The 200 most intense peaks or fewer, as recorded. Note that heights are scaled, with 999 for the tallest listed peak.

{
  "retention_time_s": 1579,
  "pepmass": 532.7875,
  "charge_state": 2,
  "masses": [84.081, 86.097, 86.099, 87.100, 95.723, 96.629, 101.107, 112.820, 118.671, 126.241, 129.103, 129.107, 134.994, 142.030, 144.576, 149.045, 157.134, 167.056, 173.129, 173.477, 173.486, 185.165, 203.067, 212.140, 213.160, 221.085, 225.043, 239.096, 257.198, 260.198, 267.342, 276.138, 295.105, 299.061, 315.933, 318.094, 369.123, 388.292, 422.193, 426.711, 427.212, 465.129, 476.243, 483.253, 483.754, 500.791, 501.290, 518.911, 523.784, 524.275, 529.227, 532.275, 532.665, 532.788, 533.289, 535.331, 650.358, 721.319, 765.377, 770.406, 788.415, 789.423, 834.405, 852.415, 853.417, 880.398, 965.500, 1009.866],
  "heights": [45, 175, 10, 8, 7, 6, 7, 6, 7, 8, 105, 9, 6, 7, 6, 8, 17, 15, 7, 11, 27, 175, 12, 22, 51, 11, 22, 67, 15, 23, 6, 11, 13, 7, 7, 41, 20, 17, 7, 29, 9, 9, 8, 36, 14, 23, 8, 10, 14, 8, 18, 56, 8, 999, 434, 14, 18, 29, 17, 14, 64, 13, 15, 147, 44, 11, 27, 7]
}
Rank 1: VLSDDM(+15.99)KKL
Reliability: 99%
Other contenders: none
PTMs: oxidation on M6 | Monoisotopic mass: 1063.5583 Da | Precursor error: +2.0 ppm | Explained intensity: 81% | Bonds covered: 7 of 8 | Taxon: Homo sapiens | Precursor neutral mass: 1063.560 Da | Residues whose order the peaks leave open: K8-L9
Labelled peaks: 84.081 = imm K-NH3, 86.097 = imm L/I, 87.100 = imm L/I iso1, 101.107 = imm K, 185.165 = a2, 203.067 = int SD, 213.160 = b2, 257.198 = int KK, 260.198 = y2, 276.138 = int M(+15.99)K, 318.094 = int SDD, 388.292 = y3, 426.711 = y7^2, 427.212 = y7^2 iso1, 465.129 = int SDDM(+15.99), 483.253 = y8^2, 483.754 = y8^2 iso1, 500.791 = parent-CH4SO^2, 501.290 = parent-CH4SO^2 iso1, 523.784 = parent-H2O^2, 524.275 = parent-NH3^2, 532.788 = parent^2, 533.289 = parent^2 iso1, 535.331 = y4, 650.358 = y5, 765.377 = y6, 788.415 = y7-CH4SO, 789.423 = y7-CH4SO iso1, 834.405 = y7-H2O, 852.415 = y7, 853.417 = y7 iso1, 965.500 = y8

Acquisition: Sample species: Homo sapiens. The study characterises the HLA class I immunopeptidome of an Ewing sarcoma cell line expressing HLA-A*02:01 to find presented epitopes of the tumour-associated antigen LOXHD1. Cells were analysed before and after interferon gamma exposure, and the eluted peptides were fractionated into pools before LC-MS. Conditions of this sample: run type: fraction series; strain: SK-N-MC expressing HLA-A*02:01; material: cells; health: Ewing sarcoma; treatment: interferon gamma; dose: 100 IU/mL; time: 24 h; extract: HLA class I peptides (bb7.2 immunoprecipitation); fraction: 6. Enzyme: none (no digestion step). Precursors were fragmented using HCD; instrument: Orbitrap Fusion.